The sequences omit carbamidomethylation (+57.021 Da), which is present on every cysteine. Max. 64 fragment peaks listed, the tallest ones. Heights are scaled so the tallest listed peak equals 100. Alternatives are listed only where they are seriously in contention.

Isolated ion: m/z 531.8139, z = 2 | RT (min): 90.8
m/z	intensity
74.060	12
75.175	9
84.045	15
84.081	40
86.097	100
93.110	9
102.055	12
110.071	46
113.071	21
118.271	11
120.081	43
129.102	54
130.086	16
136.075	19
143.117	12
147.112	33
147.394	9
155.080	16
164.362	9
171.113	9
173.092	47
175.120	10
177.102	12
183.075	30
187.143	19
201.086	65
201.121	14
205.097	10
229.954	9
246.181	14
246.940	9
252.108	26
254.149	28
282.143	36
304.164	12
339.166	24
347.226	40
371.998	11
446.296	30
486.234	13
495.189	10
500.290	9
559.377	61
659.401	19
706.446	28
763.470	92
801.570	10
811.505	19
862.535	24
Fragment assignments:
imm. T 74.060
imm. E-H2O 84.045
imm. K-NH3 84.081
imm. L/I 86.097
a1 102.055
imm. F 120.081
y1-H2O 129.102
y1-NH3 130.086
int(AV-CO) 143.117
y1 147.112
int(AV) 171.113
a2 173.092
int(GF-CO) 177.102
b2-H2O 183.075
b2 201.086
int(VT) 201.121
int(GF) 205.097
y2 246.181
b3-H2O 282.143
int(VGF) 304.164
b4-H2O 339.166
y3 347.226
y4 446.296
b5-H2O 486.234
y5 559.377
y6 706.446
y7 763.470
y8 862.535
Peptide candidates:
1. EAVGFLVTVK (confidence 0.99)
Bond coverage: 8 of 9
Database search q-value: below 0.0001
From protein: Dihydrolipoyllysine-residue succinyltransferase component of 2-oxoglutarate dehydrogenase complex (BATR1942_08350, A0ABM5LXY8)
Species: Bacillus atrophaeus

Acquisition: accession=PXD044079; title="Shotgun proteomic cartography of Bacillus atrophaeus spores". The analysed material came from Bacillus atrophaeus ATCC 9372. Sample conditions: strain: ATCC 9372; material: spores; extract: SDS-PAGE single band, trypsin digest. Digest: trypsin. The measurements were made on Q Exactive HF.